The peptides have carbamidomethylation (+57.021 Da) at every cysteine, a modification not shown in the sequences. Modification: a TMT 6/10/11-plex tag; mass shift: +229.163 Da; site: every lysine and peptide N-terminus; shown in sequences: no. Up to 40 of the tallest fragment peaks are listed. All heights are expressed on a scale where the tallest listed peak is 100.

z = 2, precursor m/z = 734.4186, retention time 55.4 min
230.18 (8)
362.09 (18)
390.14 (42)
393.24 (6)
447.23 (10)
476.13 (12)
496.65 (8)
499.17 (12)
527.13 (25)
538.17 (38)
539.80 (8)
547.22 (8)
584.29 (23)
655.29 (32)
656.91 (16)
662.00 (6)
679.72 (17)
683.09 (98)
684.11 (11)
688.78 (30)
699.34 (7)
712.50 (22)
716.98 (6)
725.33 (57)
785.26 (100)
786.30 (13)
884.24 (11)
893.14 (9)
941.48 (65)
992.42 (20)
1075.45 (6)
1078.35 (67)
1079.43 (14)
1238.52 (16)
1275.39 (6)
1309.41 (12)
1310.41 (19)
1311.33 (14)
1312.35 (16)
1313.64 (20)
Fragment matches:
mz,ion
362.09,a1
390.14,b1
393.24,y7 2+
447.23,b6 2+
476.13,y4
496.65,b7 2+
499.17,a2
527.13,b2
539.80,y10 2+
547.22,b8 2+
584.29,b3
655.29,a4
683.09,b4
684.11,b4 iso1
725.33,parent-H2O 2+
785.26,y7
786.30,y7 iso1
884.24,y8
893.14,b6
941.48,y9
992.42,b7
1075.45,b8-H2O
1078.35,y10
1079.43,y10 iso1
1275.39,b10-H2O
Interpretation: CHGVPLVTISR (very strong, 99%)
PTMs: only the fixed ones
Chemical formula: C61[13C]4H111N18[15N]O17S
Mass error: -0.3 ppm
Share of listed intensity explained: 73%
Bonds covered: 7 of 10
Measured neutral mass: 1466.823 Da
Order not shown by the fragments: P5-L6, I9-R11

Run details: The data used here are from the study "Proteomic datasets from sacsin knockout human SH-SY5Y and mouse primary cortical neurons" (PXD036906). The analysed material came from Mus musculus. For digestion, trypsin was used. Fragmentation type: CID. Fragment m/z values are accurate only to about 0.5.